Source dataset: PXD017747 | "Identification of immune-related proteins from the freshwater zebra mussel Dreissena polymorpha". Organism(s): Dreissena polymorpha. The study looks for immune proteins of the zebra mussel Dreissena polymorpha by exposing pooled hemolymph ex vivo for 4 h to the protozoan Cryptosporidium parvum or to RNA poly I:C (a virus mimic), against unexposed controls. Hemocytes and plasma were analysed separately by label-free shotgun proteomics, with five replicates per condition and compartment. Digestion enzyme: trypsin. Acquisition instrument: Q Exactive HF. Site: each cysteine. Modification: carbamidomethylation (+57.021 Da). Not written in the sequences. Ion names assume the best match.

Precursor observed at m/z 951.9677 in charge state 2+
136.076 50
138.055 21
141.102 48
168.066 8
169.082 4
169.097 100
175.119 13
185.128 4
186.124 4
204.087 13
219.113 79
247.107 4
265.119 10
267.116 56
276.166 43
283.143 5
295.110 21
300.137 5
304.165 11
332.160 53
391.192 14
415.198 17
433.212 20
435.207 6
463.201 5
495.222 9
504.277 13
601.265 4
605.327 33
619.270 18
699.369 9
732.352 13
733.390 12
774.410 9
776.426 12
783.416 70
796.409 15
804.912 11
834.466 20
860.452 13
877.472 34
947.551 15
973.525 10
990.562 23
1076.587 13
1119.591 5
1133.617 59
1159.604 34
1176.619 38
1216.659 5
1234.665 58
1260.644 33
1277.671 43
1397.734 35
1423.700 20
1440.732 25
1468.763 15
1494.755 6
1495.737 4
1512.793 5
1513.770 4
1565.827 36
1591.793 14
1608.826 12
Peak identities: y2 +RT 276.166 | y3 +D 391.192 | y4 +I 504.277 | y5 +T 605.327 | y6 +K(+43.01) 776.426 | y7 +T 877.472 | y8 +I 990.562 | y9 +E 1119.591 | y10 +G 1176.619 | y11 +T 1277.671 | y12 +Y 1440.732 | y14 +PA 1608.826 | y14^2 804.912 | b2 +YM 295.110 | b4 +PA 463.201 | y7-NH3 860.452 | y8-NH3 973.525 | y10-NH3 1159.604 | y11-NH3 1260.644 | y12-NH3 1423.700 | y14-NH3 1591.793 | y14-NH3^2 796.409 | a2 267.116 | a4 435.207 | int PA-CO 141.102 | int PA 169.097 | int YT-H2O 247.107 | int YT 265.119 | int MPA 300.137 | int PAY 332.160 | int PAYTGE 619.270 | Y immonium 136.076
Candidate sequences:
1. YMPAYTGEITK(+43.01)TIDRT (probable)
Mods: carbamylation on K11; Theoretical neutral mass: 1901.9193 Da; Precursor mass error: +0.8 ppm; Explained intensity: 58%; Backbone bonds with an ion: 12 of 15; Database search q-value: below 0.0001; Source protein: Calponin-homology (CH) domain-containing protein (DPMN_010357, A0A9D4S1G5); Protein positions: 151-166; Protein's organism: Dreissena polymorpha; Observed mass: 1901.921 Da; Order taken from the database: Y1-M2, P3-A4, R15-T16